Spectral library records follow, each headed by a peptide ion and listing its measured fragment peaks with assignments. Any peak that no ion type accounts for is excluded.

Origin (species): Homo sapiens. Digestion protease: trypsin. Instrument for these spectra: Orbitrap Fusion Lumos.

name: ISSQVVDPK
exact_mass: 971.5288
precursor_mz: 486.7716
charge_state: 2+
mass: [101.07, 129.10, 130.09, 147.11, 173.13, 183.11, 201.12, 216.10, 226.16, 228.13, 244.17, 270.15, 303.13, 315.17, 359.19, 402.20, 458.26, 515.28, 557.33, 685.39, 772.42, 859.45]
height: [8.5, 26.9, 7.5, 16.6, 19.4, 4.9, 20.0, 17.7, 9.7, 3.2, 100.0, 3.4, 6.1, 8.5, 8.4, 10.1, 8.0, 3.7, 11.7, 8.6, 22.2, 32.7]
ann: ["imm(Q)", "y1-H2O", "y1-NH3", "y1", "a2", "b2-H2O", "b2", "SQ internal", "y2-H2O", "QV internal", "y2", "b3-H2O", "SSQ internal", "SQV internal", "y3", "SSQV internal", "y4", "b5", "y5", "y6", "y7", "y8"]
Confidence: near certain, 99%

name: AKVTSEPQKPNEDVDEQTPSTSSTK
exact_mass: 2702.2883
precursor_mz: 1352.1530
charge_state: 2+
mass: [129.10, 200.14, 226.12, 248.16, 281.20, 354.21, 373.17, 422.23, 523.27, 598.32, 610.31, 616.33, 689.35, 707.36, 808.40, 936.48, 969.53, 1044.50, 1065.51, 1279.59, 1280.59, 1343.65, 1424.70, 1734.76, 1735.77]
height: [19.9, 9.0, 36.1, 8.3, 6.1, 39.9, 8.6, 18.8, 18.2, 10.1, 10.9, 31.8, 11.3, 100.0, 19.3, 7.4, 33.3, 7.0, 19.8, 11.1, 15.5, 24.3, 8.7, 10.5, 18.4]
ann: ["y1-H2O", "b2", "PQ internal", "y2", "b3-H2O", "PQK internal", "PSTS internal", "y4", "y5", "b6-H2O", "y6", "b6", "y7-H2O", "y7", "y8", "y9", "b9", "y19++", "y10", "y12", "y12 iso1", "precursor-NH3++", "b13", "y16", "y16 iso1"]
Confidence: near certain, 99%

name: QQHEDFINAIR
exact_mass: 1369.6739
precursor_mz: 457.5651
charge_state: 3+
mass: [101.07, 102.06, 110.07, 120.08, 157.13, 158.09, 175.12, 185.13, 186.09, 228.13, 239.11, 271.18, 288.20, 299.17, 310.62, 359.24, 376.18, 377.16, 382.14, 473.28, 506.20, 586.37, 620.24, 621.23, 638.25, 733.44, 757.32, 767.31, 768.30, 785.32]
height: [6.5, 5.9, 18.1, 58.6, 9.1, 8.4, 34.3, 4.4, 7.3, 7.5, 5.5, 8.8, 17.7, 6.5, 14.5, 22.4, 4.5, 8.1, 7.8, 100.0, 5.1, 12.5, 15.7, 39.6, 7.8, 4.2, 5.8, 8.1, 19.6, 17.5]
ann: ["a1", "imm(E)", "imm(H)", "imm(F)", "AI-CO internal", "y1-NH3", "y1", "AI internal", "NA internal", "IN internal", "b2-H2O", "y2-NH3", "y2", "INA internal", "b5-H2O++", "y3", "b3-H2O", "b3-NH3", "HED internal", "y4", "b4-NH3", "y5", "b5-H2O", "b5-NH3", "b5", "y6", "a6", "b6-H2O", "b6-NH3", "b6"]
Confidence: near certain, 99%

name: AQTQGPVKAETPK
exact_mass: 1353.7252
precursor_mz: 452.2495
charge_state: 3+
mass: [101.07, 102.06, 129.10, 130.09, 147.11, 183.08, 200.10, 226.16, 244.17, 337.19, 463.77, 519.29, 545.30, 578.32, 633.83, 673.39, 926.54]
height: [23.0, 14.5, 100.0, 19.6, 30.2, 30.0, 31.3, 20.0, 39.4, 10.3, 30.9, 17.6, 23.5, 51.4, 31.8, 20.1, 35.0]
ann: ["imm(Q)", "imm(E)", "y1-H2O", "y1-NH3", "y1", "b2-NH3", "b2", "y2-H2O", "y2", "y6++", "y9++", "y10-NH3++", "y5", "y11++", "y12-NH3++", "y6", "y9"]
Confidence: near certain, 99%